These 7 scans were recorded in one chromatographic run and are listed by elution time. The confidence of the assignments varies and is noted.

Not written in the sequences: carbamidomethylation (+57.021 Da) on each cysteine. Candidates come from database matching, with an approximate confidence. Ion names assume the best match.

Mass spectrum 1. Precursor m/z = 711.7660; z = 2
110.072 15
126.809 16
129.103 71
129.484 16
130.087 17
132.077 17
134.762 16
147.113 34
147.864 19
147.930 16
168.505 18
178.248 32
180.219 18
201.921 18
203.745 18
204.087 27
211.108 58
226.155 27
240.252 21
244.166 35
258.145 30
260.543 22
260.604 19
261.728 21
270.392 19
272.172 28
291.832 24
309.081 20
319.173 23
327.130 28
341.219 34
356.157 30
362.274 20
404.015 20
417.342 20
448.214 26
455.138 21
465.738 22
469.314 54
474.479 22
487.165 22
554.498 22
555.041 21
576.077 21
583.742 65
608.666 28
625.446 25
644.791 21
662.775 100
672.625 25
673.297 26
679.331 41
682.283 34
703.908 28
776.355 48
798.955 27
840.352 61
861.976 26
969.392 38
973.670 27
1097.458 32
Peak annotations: 319.173 (y3 +GSR) | 448.214 (y4 +E) | 682.283 (y6 +SM[+15.9949]) | 840.352 (y8 +GT) | 969.392 (y9 +E) | 1097.458 (y10 +Q) | 776.355 (y8-CH4SO) | 583.742 (y11-H3PO4^2) | 356.157 (b4-H3PO4) | 662.775 (prec-H3PO4^2)
Match: TGS[+79.9663]QEGTSM[+15.9949]EGSR (prob. 75%) / T[+79.9663]GSQEGTSM[+15.9949]EGSR (prob. 25%)
Protein's organism: Mus musculus

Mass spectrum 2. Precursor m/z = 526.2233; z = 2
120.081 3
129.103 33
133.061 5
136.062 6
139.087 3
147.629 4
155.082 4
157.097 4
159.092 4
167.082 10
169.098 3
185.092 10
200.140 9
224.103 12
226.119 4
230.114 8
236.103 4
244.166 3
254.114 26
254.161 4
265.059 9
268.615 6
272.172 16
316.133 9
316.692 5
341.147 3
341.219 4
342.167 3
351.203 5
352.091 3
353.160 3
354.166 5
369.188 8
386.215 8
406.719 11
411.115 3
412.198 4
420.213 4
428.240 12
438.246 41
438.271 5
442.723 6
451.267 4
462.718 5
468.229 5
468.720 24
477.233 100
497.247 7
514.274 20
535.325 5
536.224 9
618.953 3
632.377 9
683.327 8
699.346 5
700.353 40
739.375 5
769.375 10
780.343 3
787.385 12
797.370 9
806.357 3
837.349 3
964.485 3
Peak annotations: 133.061 (y1 +N) | 230.114 (y2 +P) | 386.215 (y3 +R) | 514.274 (y4 +Q) | 700.353 (y5 +W) | 787.385 (y6 +S) | 442.723 (y7^2 +P) | 265.059 (b2 +S[+79.9663]P) | 352.091 (b3 +S) | 369.188 (y3-NH3) | 497.247 (y4-NH3) | 683.327 (y5-NH3) | 342.167 (y5-NH3^2) | 769.375 (y6-H2O) | 167.082 (b2-H3PO4) | 254.114 (b3-H3PO4) | 477.233 (prec-H3PO4^2) | 157.097 (internal PS-CO) | 185.092 (internal PS) | 254.161 (internal RP) | 159.092 (imm. W)
Match: S[+79.9663]PSWQRPN (prob. 99%)
Precursor mass error: +3.5 ppm; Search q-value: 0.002; Protein's organism: Mus musculus

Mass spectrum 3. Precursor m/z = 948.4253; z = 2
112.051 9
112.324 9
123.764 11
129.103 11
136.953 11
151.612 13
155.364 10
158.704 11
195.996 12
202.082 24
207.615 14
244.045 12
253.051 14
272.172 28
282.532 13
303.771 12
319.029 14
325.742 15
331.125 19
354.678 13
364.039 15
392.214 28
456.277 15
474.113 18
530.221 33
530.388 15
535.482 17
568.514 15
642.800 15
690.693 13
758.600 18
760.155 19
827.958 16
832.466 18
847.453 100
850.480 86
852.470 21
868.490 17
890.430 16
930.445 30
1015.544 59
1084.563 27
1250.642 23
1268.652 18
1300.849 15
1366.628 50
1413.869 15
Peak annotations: 392.214 (y4) | 847.453 (y9) | 1015.544 (y11 +PA) | 1366.628 (y14 +PSS[+79.9663]) | 202.082 (b2 +NS) | 331.125 (b3 +E) | 530.221 (b5 +QA) | 129.103 (y1-H2O) | 1084.563 (y12-H3PO4) | 1268.652 (y14-H3PO4)
Match: NSEQAPSS[+79.9663]PAPGTSLSASK (prob. 85%)
Precursor mass error: +2.7 ppm; Protein's organism: Mus musculus

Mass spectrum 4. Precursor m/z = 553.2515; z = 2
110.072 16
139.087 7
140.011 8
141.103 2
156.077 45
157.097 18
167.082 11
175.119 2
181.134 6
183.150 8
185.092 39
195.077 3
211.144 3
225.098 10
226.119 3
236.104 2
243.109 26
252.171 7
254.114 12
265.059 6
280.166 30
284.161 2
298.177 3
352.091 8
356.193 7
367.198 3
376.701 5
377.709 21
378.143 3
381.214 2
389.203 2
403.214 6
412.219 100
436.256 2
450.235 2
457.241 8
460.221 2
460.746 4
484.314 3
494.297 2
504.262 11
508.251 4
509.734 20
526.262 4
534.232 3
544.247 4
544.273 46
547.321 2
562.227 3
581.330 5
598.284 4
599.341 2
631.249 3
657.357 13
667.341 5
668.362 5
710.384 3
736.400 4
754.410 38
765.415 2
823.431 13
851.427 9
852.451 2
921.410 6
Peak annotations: 156.077 (y1 +H) | 243.109 (y2 +S) | 356.193 (y3 +L) | 457.241 (y4 +T) | 544.273 (y5 +S) | 657.357 (y6 +I) | 754.410 (y7 +P) | 377.709 (y7^2) | 921.410 (y8 +S[+79.9663]) | 509.734 (y9^2 +P) | 185.092 (b2 +SP) | 352.091 (b3 +S[+79.9663]) | 562.227 (b5 +PI) | 225.098 (y2-H2O) | 526.262 (y5-H2O) | 736.400 (y7-H2O) | 823.431 (y8-H3PO4) | 412.219 (y8-H3PO4^2) | 460.746 (y9-H3PO4^2) | 167.082 (b2-H2O) | 254.114 (b3-H3PO4) | 631.249 (b6-H2O) | 765.415 (b8-H3PO4) | 852.451 (b9-H3PO4) | 157.097 (a2) | 534.232 (a5) | 504.262 (prec-H3PO4^2) | 544.247 (prec-H2O^2) | 183.150 (internal PI-CO) | 211.144 (internal PI) | 265.059 (internal PS[+79.9663]) | 280.166 (internal PIS-H2O) | 298.177 (internal PIS) | 378.143 (internal S[+79.9663]PI) | 389.203 (internal STLS) | 599.341 (internal PISTLS) | 110.072 (imm. H)
Match: SPS[+79.9663]PISTLSH (prob. 99%)
Precursor mass error: +2.9 ppm; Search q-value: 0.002; Protein's organism: Mus musculus

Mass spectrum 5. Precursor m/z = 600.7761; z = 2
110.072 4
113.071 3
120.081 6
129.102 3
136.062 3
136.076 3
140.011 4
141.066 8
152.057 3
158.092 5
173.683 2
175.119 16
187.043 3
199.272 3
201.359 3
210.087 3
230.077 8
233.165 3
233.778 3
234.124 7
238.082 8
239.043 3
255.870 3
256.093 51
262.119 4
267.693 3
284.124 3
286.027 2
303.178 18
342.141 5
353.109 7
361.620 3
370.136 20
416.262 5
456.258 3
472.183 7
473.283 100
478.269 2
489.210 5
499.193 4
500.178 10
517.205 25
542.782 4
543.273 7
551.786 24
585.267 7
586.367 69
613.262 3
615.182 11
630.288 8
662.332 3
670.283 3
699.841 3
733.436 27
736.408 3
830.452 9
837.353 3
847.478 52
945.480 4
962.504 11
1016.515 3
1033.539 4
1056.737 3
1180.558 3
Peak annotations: 175.119 (y1 +R) | 303.178 (y2 +Q) | 416.262 (y3 +I) | 473.283 (y4 +G) | 586.367 (y5 +I) | 733.436 (y6 +F) | 847.478 (y7 +N) | 962.504 (y8 +D) | 1033.539 (y9 +A) | 239.043 (b2 +S[+79.9663]A) | 615.182 (b5 +DNF) | 158.092 (y1-NH3) | 456.258 (y4-NH3) | 830.452 (y7-NH3) | 945.480 (y8-NH3) | 1016.515 (y9-NH3) | 141.066 (b2-H3PO4) | 256.093 (b3-H3PO4) | 370.136 (b4-H3PO4) | 517.205 (b5-H3PO4) | 630.288 (b6-H3PO4) | 140.011 (a1) | 551.786 (prec-H3PO4^2) | 230.077 (internal DN) | 234.124 (internal NF-CO) | 262.119 (internal NF) | 120.081 (imm. F)
Match: S[+79.9663]ADNFIGIQR (prob. 99%)
Precursor mass error: +3.4 ppm; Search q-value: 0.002; Protein's organism: Mus musculus

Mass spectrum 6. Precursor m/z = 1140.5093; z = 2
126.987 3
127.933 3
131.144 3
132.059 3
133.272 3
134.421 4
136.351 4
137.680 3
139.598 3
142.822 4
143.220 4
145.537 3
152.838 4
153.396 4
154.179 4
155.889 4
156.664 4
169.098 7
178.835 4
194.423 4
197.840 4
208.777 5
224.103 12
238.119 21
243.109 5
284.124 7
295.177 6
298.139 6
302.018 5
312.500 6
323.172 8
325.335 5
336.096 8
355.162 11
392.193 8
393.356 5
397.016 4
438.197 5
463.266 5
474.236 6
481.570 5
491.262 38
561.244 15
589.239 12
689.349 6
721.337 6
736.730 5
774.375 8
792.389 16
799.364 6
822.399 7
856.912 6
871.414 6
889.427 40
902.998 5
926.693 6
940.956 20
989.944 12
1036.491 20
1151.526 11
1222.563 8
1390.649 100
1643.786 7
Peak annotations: 721.337 (y6) | 889.427 (y8 +PA) | 1036.491 (y9 +F) | 1151.526 (y10 +D) | 1222.563 (y11 +A) | 1390.649 (y13 +PA) | 1643.786 (y16 +PGV) | 822.399 (y16^2) | 989.944 (y19^2 +PAS[+79.9663]) | 871.414 (y8-H2O) | 856.912 (y17-H3PO4^2) | 940.956 (y19-H3PO4^2) | 284.124 (b3-H2O) | 169.098 (internal PA) | 298.139 (internal PAE) | 336.096 (internal PAS[+79.9663]) | 355.162 (internal PAAD) | 589.239 (internal PAS[+79.9663]PGV)
Match: DSVPAS[+79.9663]PGVPAADFPAETEQSK (prob. 90%)
Precursor mass error: +2.0 ppm; Protein's organism: Mus musculus

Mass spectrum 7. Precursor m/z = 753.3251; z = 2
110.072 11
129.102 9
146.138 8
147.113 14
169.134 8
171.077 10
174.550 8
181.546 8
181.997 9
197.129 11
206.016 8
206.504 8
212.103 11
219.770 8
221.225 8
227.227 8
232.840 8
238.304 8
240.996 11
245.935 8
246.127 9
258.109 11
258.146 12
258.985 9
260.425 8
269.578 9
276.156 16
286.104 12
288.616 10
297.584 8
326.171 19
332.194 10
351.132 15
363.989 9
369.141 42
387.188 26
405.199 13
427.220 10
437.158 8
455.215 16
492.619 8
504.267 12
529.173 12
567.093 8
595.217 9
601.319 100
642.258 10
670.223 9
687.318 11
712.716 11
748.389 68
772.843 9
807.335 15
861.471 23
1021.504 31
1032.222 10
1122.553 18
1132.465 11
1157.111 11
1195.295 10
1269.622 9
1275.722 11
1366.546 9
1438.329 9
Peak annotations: 147.113 (y1 +K) | 276.156 (y2 +E) | 405.199 (y3 +E) | 504.267 (y4 +V) | 601.319 (y5 +P) | 748.389 (y6 +F) | 861.471 (y7 +L) | 1021.504 (y8 +C) | 1122.553 (y9 +T) | 129.102 (y1-H2O) | 258.146 (y2-H2O) | 387.188 (y3-H2O) | 286.104 (b3-H3PO4) | 807.335 (b7-H3PO4) | 169.134 (internal PV-CO) | 197.129 (internal PV) | 326.171 (internal PVE) | 455.215 (internal PVEE)
Match: DS[+79.9663]TTCLFPVEEK (prob. 75%) / DST[+79.9663]TCLFPVEEK (prob. 15%)
Protein's organism: Mus musculus

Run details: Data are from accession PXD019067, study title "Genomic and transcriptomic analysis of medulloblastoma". Sample origin: Mus musculus. The study asks how loss of the nuclear-envelope phosphatase CTDNEP1 drives MYC-amplified medulloblastoma. Label-free phosphoproteomics compared primary cerebellar neural progenitor cells from Ctdnep1 conditional knockout mice with control mice to find candidate CTDNEP1 substrates. Experimental condition: material: cerebellar neural progenitor cells (primary culture); extract: phosphopeptides. Enzymatic digestion was performed using trypsin. Which instrument? LTQ Orbitrap Elite.